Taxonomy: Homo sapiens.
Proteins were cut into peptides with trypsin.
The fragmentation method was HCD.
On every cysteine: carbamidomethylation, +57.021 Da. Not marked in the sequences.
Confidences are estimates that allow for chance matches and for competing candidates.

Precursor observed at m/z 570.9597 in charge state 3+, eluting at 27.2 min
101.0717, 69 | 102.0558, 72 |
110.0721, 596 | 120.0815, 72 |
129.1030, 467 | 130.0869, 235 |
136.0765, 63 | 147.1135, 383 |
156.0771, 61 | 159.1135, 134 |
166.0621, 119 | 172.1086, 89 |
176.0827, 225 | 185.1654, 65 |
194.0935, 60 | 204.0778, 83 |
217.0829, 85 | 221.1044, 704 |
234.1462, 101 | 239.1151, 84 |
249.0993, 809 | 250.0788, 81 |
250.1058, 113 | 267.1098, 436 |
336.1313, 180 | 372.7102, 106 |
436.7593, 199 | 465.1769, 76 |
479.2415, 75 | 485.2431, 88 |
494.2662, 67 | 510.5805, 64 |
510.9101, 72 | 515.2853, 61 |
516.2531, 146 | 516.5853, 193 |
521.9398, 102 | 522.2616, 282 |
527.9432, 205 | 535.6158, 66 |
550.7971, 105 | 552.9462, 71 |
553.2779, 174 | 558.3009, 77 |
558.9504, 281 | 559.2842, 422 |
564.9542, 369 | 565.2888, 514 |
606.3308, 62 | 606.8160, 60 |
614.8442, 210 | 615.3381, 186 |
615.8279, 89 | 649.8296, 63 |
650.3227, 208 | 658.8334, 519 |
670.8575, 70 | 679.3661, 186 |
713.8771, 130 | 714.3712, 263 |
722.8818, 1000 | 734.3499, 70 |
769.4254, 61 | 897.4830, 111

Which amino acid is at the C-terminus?
Lysine [K].

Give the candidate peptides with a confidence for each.
EHSELQDRLERGNK (99%)

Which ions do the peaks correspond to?
101.0717 -> imm Q | 102.0558 -> a1 | 110.0721 -> imm H | 129.1030 -> y1-H2O | 130.0869 -> y1-NH3 | 147.1135 -> y1 | 217.0829 -> int(SE) | 239.1151 -> a2 | 249.0993 -> b2-H2O | 267.1098 -> b2 | 336.1313 -> b3-H2O | 436.7593 -> y7^2+ | 465.1769 -> b4-H2O | 527.9432 -> y13^3+ | 558.3009 -> y9^2+ | 564.9542 -> parent-H2O^3+ | 565.2888 -> parent-H2O^3+ isotope | 606.3308 -> y10-NH3^2+ | 614.8442 -> y10^2+ | 670.8575 -> y11-NH3^2+ | 679.3661 -> y11^2+ | 713.8771 -> y12-H2O^2+ | 714.3712 -> y12-NH3^2+ | 722.8818 -> y12^2+